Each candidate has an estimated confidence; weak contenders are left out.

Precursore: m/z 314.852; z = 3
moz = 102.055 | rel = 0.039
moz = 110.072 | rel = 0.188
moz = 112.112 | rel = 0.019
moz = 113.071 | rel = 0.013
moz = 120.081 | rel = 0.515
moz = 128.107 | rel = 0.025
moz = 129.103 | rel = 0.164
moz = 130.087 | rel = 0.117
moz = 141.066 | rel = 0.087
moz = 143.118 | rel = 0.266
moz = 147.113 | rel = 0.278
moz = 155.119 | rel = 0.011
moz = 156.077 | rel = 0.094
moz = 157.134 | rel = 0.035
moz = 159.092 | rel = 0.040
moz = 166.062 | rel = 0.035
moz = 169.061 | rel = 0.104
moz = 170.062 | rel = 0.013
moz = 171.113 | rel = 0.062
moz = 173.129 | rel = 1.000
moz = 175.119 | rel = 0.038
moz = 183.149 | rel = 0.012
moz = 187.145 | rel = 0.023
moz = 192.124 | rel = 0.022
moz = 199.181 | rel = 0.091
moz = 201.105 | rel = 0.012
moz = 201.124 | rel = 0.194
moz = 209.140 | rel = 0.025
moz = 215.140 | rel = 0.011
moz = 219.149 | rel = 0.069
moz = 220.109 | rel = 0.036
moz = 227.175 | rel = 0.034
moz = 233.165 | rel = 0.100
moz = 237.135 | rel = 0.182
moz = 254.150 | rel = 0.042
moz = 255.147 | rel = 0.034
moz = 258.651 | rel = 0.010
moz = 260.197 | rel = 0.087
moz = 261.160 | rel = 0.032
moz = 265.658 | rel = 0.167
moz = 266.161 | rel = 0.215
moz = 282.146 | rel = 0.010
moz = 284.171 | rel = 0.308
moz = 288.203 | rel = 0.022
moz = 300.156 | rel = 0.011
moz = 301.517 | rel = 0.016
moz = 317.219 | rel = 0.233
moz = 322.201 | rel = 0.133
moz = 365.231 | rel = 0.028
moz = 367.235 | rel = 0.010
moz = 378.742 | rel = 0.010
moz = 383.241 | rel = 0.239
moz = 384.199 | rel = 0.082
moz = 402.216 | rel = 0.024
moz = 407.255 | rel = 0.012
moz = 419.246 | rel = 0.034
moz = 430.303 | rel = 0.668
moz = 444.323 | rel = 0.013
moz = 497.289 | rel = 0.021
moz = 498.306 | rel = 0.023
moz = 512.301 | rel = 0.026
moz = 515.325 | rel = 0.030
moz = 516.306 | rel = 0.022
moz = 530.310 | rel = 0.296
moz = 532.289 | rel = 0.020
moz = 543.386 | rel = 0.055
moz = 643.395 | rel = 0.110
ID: EGLLFVHK (confident, 99%)
Calculated mass: 941.5335 Da
Intensity explained: 43%
Bonds covered: 7 of 7
Source protein: RAS p21 protein activator 4B (RASA4B, A0A8V1AP00)
Species: Gallus gallus
Precursor neutral mass: 941.534 Da
Stretches of unproven order: none
Assigned peaks: 102.055 [a1], 110.072 [imm. H], 120.081 [imm. F], 129.103 [y1-H2O], 130.087 [y1-NH3], 147.113 [y1], 169.061 [b2-H2O], 192.124 [y3^2+], 265.658 [y4^2+], 266.161 [y2-H2O], 282.146 [b3-H2O], 284.171 [y2], 300.156 [b3], 322.201 [y5^2+], 365.231 [y3-H2O], 378.742 [y6^2+], 383.241 [y3], 407.255 [y7^2+], 497.289 [int(LFVH)], 512.301 [y4-H2O], 530.310 [y4], 643.395 [y5]

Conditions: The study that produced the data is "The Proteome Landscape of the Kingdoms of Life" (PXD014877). Recorded for this sample: organism: Gallus gallus; fraction: high-pH fraction 7. The digestion used trypsin. Tandem mass spectra were obtained on Q Exactive by means of HCD fragmentation.